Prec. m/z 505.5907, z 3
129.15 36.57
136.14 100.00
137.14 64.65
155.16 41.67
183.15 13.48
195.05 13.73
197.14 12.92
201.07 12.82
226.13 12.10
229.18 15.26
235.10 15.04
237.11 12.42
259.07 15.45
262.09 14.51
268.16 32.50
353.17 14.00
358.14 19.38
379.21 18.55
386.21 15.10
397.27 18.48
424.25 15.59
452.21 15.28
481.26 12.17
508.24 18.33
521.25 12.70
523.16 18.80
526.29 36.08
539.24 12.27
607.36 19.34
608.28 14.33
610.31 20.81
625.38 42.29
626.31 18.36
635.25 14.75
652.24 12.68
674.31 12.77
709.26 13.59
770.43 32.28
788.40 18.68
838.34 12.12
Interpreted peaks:
  155.16 y1 +K[+8.0142]
  268.16 y2 +L
  397.27 y3 +E
  526.29 y4 +E
  625.38 y5 +V
  788.40 y6 +Y
  353.17 b4
  452.21 b5 +V
  539.24 b6 +S
  379.21 y3-H2O
  607.36 y5-H2O
  770.43 y6-H2O
  521.25 b6-H2O
  424.25 a5
  136.14 immonium Y
What it could be:
- GTGHVSSTYVEELK[+8.0142], 99%
Mods: a heavy SILAC label on K14 | Molecular formula: C59[13C]6H103N15[15N]2O24 | Precursor mass error: -0.1 ppm | Intensity explained: 49% | Precursor neutral mass: 1513.750 Da

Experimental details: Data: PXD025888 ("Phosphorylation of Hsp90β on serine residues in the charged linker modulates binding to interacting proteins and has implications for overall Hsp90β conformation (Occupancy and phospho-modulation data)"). Taxonomy: Homo sapiens. Source instrument: Orbitrap Fusion. Fragment masses are of low resolution, good to about 0.5 m/z.